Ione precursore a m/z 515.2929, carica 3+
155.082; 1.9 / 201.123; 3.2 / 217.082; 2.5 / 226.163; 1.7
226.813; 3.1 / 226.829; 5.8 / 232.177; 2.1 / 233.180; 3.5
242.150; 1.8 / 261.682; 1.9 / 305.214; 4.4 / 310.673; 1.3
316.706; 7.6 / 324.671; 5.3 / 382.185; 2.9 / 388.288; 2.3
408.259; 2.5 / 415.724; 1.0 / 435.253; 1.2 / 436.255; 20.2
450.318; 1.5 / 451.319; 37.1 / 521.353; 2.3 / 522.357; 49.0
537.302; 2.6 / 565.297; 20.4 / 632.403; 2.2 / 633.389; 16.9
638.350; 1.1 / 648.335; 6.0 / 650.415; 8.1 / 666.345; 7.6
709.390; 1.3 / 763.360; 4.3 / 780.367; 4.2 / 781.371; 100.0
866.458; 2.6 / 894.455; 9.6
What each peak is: {"y1": 451.319, "y1 2+": 226.163, "y2": 522.357, "y2 2+": 261.682, "y3": 650.415, "b1": 436.255, "b2": 565.297, "b3": 666.345, "b4": 781.371, "b5": 894.455, "y3-H2O": 632.403, "y3-NH3": 633.389, "b3-H2O": 648.335, "b4-H2O": 763.360, "a1": 408.259, "a2": 537.302, "a3": 638.350, "a5": 866.458, "int TD": 217.082, "int LQ": 242.150, "tag ion": 305.214}
Suggested sequence: [TMTpro]-METDLQAK[TMTpro]
Chance of being right: 99%
Modifications: a TMTpro tag on the N-terminus and a TMTpro tag on K8
Theoretical neutral mass: 1542.8573 Da
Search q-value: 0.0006
Precursor neutral mass: 1542.857 Da

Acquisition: Proteins were proteolysed with trypsin. Instrument for these spectra: Orbitrap Fusion Lumos.